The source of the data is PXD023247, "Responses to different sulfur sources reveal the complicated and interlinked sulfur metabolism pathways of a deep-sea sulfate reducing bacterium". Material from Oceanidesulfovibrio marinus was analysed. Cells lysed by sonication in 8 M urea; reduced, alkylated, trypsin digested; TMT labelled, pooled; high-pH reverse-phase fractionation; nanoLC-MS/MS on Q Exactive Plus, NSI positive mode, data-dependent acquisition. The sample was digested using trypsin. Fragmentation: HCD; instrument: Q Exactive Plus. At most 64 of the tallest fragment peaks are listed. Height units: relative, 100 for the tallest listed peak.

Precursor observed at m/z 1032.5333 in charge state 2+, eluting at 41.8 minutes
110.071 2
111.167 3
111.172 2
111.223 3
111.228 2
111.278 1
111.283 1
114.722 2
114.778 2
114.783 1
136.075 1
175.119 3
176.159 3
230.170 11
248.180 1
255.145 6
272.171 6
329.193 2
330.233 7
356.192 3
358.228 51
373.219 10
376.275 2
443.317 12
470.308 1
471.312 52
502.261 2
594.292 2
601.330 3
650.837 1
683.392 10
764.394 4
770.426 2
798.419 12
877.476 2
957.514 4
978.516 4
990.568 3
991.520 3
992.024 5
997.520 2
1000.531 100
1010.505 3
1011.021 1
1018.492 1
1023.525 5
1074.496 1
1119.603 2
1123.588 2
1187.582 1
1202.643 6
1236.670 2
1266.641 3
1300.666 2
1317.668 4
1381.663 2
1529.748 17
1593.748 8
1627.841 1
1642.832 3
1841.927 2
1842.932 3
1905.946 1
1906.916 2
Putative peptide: (tmt)-QIPDDM(ox)ELIYVETPR
Confidence in the match: confident, 99%
Competing matches: none
Theoretical neutral mass: 2063.0448 Da
Cleavages seen: 13 of 14
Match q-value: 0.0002
Residues whose order the peaks leave open: P3-D4
Fragment annotation: imm(Y) (136.075), y1+ (175.119), cleaved tag (230.170), y2-NH3+ (255.145), y2+ (272.171), a1+ (330.233), y3-NH3+ (356.192), b1+ (358.228), y3+ (373.219), a2+ (443.317), b2+ (471.312), y4+ (502.261), y5+ (601.330), b4+ (683.392), y6+ (764.394), a5+ (770.426), b5+ (798.419), y7+ (877.476), y8+ (990.568), precursor-CH4SO++ (1000.531), precursor-H2O++ (1023.525), b7+ (1074.496), y9+ (1119.603), b8-CH4SO+ (1123.588), b8+ (1187.582), y10-CH4SO+ (1202.643), b9-CH4SO+ (1236.670), y10+ (1266.641), b9+ (1300.666), y11-CH4SO+ (1317.668), y11+ (1381.663), y13-CH4SO+ (1529.748), y13+ (1593.748), b12-CH4SO+ (1627.841), y14-CH4SO+ (1642.832)